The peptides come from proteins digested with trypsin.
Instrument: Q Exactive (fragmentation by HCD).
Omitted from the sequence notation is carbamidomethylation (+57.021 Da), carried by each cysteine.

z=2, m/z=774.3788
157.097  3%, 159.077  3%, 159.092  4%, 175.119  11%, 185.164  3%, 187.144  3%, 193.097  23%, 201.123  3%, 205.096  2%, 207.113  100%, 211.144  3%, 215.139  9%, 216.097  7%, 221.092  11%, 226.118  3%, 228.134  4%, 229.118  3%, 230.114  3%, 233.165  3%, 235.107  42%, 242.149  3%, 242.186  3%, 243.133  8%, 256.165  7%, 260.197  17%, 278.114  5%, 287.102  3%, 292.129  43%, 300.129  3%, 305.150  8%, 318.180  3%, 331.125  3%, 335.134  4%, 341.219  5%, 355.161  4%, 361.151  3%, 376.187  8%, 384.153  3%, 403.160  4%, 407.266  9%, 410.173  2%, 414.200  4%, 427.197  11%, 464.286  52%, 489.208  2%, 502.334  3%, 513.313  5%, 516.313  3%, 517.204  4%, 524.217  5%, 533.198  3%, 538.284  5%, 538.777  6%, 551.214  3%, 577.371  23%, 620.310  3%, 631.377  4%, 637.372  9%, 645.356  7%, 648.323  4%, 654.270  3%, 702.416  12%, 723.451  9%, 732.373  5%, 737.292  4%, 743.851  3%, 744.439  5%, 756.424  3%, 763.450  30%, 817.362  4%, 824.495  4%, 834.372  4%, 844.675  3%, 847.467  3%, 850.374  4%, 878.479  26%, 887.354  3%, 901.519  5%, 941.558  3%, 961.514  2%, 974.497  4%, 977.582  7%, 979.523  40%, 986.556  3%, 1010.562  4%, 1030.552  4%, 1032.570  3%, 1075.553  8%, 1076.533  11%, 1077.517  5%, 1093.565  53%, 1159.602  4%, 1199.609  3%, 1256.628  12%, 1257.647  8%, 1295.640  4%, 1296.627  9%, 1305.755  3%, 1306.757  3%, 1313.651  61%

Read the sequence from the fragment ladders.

Since the precursor at m/z 774.3788 has charge 2+, its neutral mass is 1546.743 Da.

The y-ion series, read from the C-terminus, with a start of 19.018 (water plus a proton):
y2 260.197: +241.179 = perhaps K + L/I (order unknown)
y3 407.266: +147.069 = F
y4 464.286: +57.020 = G
y5 577.371: +113.085 = L/I
y6 763.450: +186.079 = W
y7 878.479: +115.029 = D
y8 979.523: +101.044 = T
y9 1093.565: +114.042 = N
y10 1256.628: +163.063 = Y
y11 1313.651: +57.023 = G
Subtract the last y ion from the whole peptide (MH+): 234.10 = perhaps A + Y, or F + S, or H + P (order unknown)

b-ion ladder, read starting at the N-terminus, from a single proton (1.007):
b2 235.107: +234.100 = perhaps A + Y, or F + S, or H + P (order unknown)
b3 292.129: +57.022 = G

Partial sequence: [234.100 Da]GYNTDWLGF[241.179 Da]. Leu and Ile weigh the same, so both are written L.

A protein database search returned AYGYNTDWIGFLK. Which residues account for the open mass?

The gap of 234.100 is AY, calculated 234.100.
The gap of 241.179 is LK, calculated 241.179.
Whole peptide: calculated 1546.746 Da, measured 1546.743.

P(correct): 99%
Fragment matches: 207.11 is a2; 1313.65 is y11; 1093.57 is y9; 464.29 is y4; 292.13 is b3; 235.11 is b2; 979.52 is y8; 763.45 is y6; 878.48 is y7; 193.10 is internal YG-CO; 577.37 is y5; 260.20 is y2; 1256.63 is y10; 1076.53 is y9-NH3; 221.09 is internal YG; 407.27 is y3; 1296.63 is y11-NH3; 1075.55 is y9-H2O; 216.10 is internal NT; 538.78 is y9-NH3++; 278.11 is internal YN; 538.28 is y9-H2O++; 1295.64 is y11-H2O; 159.09 is imm. W; 517.20 is internal NTDW; 335.13 is internal GYN; 648.32 is y11-H2O++; 403.16 is internal TDW; 318.18 is internal IGF; 620.31 is y10-NH3++; 331.13 is internal NTD; 242.19 is y2-H2O; 384.15 is internal YGY; 961.51 is y8-H2O; 205.10 is internal GF